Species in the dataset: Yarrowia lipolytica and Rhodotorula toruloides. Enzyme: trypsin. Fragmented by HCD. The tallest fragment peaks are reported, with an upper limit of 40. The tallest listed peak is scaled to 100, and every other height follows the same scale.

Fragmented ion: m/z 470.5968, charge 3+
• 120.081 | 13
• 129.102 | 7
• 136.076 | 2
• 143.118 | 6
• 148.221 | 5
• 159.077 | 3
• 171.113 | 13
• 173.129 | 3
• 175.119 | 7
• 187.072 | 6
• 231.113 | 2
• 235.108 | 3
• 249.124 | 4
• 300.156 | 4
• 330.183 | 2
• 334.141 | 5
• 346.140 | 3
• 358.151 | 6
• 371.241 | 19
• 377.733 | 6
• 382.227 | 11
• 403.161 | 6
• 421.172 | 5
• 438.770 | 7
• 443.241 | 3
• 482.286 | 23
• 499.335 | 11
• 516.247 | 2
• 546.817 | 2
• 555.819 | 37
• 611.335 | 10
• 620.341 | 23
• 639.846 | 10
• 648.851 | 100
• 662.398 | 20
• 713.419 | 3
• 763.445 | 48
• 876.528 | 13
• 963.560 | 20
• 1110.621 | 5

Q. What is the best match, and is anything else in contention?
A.
1) LGEFSITYKPVR - 99%

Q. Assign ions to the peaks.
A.
  175.119 y1
  371.241 y3
  499.335 y4
  662.398 y5
  763.445 y6
  382.227 y6 2+
  876.528 y7
  438.770 y7 2+
  963.560 y8
  482.286 y8 2+
  555.819 y9 2+
  620.341 y10 2+
  648.851 y11 2+
  171.113 b2
  300.156 b3
  546.817 y9-H2O 2+
  611.335 y10-H2O 2+
  639.846 y11-H2O 2+
  516.247 b5-H2O
  143.118 a2
  159.077 internal GE-CO
  187.072 internal GE
  235.108 internal FS
  334.141 internal GEF
  421.172 internal GEFS
  120.081 Imm-F
  136.076 Imm-Y

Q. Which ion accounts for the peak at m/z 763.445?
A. The identity of the m/z 763.445 peak is y6: the last 6 residues (TYKPVR), charge 1+.

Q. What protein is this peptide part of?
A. 40S ribosomal protein s15 (Rt10032_c03g1631, A0A511KDW7, Rhodotorula toruloides), residues 120 to 131; number of other genes with the same peptide: 1.